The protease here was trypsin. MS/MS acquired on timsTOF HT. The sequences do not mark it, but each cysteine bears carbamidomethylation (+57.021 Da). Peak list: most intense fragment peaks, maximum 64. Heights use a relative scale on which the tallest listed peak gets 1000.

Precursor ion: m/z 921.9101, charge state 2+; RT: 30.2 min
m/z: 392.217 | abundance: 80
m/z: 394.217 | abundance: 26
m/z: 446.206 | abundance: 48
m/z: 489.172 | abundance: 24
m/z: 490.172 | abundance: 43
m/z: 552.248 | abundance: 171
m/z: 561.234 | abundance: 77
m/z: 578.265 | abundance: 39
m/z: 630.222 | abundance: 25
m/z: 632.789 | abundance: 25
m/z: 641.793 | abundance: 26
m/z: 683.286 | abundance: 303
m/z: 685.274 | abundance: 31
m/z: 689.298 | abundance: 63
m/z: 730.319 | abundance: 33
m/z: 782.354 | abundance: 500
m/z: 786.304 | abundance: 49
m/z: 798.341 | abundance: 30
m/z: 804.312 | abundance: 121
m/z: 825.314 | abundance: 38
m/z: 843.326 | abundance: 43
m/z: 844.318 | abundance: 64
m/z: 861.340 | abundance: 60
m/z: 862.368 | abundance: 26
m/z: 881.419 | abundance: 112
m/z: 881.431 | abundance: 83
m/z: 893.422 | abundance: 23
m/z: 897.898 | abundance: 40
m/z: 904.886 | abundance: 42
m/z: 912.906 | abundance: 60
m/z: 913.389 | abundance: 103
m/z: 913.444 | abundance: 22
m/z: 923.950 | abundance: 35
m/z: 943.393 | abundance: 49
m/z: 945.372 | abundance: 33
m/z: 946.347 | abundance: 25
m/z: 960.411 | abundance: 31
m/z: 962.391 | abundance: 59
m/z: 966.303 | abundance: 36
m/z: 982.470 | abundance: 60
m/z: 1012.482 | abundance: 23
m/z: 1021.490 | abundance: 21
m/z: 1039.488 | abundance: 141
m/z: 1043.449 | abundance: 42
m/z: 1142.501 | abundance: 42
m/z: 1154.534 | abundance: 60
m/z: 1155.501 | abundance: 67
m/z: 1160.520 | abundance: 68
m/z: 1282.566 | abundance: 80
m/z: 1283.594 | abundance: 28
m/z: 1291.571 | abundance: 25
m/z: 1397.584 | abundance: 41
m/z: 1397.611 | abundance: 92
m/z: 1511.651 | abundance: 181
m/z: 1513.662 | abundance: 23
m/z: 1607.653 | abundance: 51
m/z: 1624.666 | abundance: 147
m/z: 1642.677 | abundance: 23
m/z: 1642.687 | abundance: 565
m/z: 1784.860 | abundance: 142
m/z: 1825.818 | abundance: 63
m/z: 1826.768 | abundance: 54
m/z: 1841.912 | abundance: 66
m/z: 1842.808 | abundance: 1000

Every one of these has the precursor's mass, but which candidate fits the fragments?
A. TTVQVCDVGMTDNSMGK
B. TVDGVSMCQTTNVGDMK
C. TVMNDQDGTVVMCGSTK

Pick C, TVMNDQDGTVVMCGSTK. Count of matched b and y ions: 0 for A, 1 for B and 21 for C.

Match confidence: confident
Fragment annotation: {"y4+": 392.217, "y5+": 552.248, "y6+": 683.286, "y7+": 782.354, "y8+": 881.419, "y9+": 982.470, "y10+": 1039.488, "y11+": 1154.534, "y12+": 1282.566, "y12++": 641.793, "y13+": 1397.611, "y14+": 1511.651, "y15+": 1642.687, "b4+": 446.206, "b5+": 561.234, "b6+": 689.298, "b7+": 804.312, "b8+": 861.340, "b9+": 962.391, "b11+": 1160.520, "b12+": 1291.571, "y10-H2O+": 1021.490, "y12-H2O++": 632.789, "y15-H2O+": 1624.666, "y16-H2O++": 862.368, "b7-H2O+": 786.304, "b8-H2O+": 843.326, "b8-NH3+": 844.318, "b9-NH3+": 945.372, "b10-H2O+": 1043.449, "b11-H2O+": 1142.501, "precursor-H2O++": 912.906, "precursor-NH3++": 913.389, "precursor+": 1842.808}